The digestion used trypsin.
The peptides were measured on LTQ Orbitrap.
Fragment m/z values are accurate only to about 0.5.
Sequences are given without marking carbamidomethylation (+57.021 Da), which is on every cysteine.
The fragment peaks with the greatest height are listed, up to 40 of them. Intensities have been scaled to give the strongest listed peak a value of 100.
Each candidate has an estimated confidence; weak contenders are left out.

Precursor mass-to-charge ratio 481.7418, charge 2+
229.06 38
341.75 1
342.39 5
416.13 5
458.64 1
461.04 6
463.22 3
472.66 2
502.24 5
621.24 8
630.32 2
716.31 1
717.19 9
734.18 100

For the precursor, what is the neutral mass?
961.469 Da, found by subtracting 1.00728 from the m/z and multiplying the difference by 2.

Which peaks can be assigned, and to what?
y2 +PL: 229.06
y3 +I: 342.39
y4 +C: 502.24
b4: 461.04
b5 +C: 621.24
b6 +I: 734.18
b6-H2O: 716.31
b6-NH3: 717.19
prec-H2O 2+: 472.66

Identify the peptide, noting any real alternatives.
GQFQCIPL, firm

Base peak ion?
The peak at m/z 734.18 comes from b6, that is, the first 6 residues (GQFQCI), charge 1+.

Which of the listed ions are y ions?
y2, y3 and y4.

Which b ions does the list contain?
b4, b5 and b6.